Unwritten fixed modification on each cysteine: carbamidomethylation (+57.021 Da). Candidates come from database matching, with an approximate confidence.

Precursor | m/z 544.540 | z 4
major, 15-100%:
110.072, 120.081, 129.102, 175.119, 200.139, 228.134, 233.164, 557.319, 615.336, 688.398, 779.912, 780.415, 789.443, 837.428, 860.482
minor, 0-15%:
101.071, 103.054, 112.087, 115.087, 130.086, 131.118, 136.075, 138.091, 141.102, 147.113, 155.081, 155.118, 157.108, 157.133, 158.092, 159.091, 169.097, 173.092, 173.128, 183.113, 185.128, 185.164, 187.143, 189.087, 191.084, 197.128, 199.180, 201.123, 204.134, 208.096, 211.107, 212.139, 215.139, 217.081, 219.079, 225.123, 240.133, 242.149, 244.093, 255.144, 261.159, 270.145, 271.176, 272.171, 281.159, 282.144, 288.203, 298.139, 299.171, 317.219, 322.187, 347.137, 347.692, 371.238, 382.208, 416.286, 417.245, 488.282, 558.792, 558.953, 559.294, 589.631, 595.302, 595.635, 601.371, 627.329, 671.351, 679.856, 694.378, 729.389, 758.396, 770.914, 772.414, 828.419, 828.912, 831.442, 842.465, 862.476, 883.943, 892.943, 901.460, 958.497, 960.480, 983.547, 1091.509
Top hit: FLLQDTVELREHHWVPR
How sure: 0.99
Alternative assignments: none in contention
Modified residues: none; Elemental formula: C100H151N29O26; Calculated monoisotopic mass: 2174.1385 Da; Protein: Eukaryotic translation initiation factor 4 gamma 2 (EIF4G2, P78344); Precursor neutral mass: 2174.131 Da; Stretches of unproven order: F1-L2
Matched peaks: 101.071 (immonium Q); 110.072 (immonium H); 112.087 (immonium R-NH3); 120.081 (immonium F); 157.108 (y1-H2O); 158.092 (y1-NH3); 159.091 (immonium W); 173.128 (TV-CO internal); 175.119 (y1); 183.113 (TV-H2O internal); 189.087 (DT-CO internal); 197.128 (VP internal); 201.123 (TV internal); 217.081 (DT internal); 233.164 (a2); 242.149 (LQ internal); 244.093 (QD internal); 255.144 (y2-NH3); 261.159 (b2); 272.171 (y2); 347.692 (y5++); 371.238 (y3); 557.319 (y4); 558.792 (y8++); 615.336 (y9++); 679.856 (y10++); 694.378 (y5); 729.389 (y11++); 770.914 (y12-H2O++); 779.912 (y12++); 780.415 (y12++ isotope); 828.419 (y13-H2O++); 828.912 (y13-NH3++); 831.442 (y6); 837.428 (y13++); 892.943 (y14-NH3++); 901.460 (y14++); 960.480 (y7)

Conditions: Sampled organism(s): Homo sapiens. Sample conditions: material: primary fibroblasts; treatment: untreated control; extract: nuclear protein fraction; method: LC-MS/MS Q Exactive, data-dependent, label-free. Peptides were produced with trypsin as the protease. Frag. method: HCD.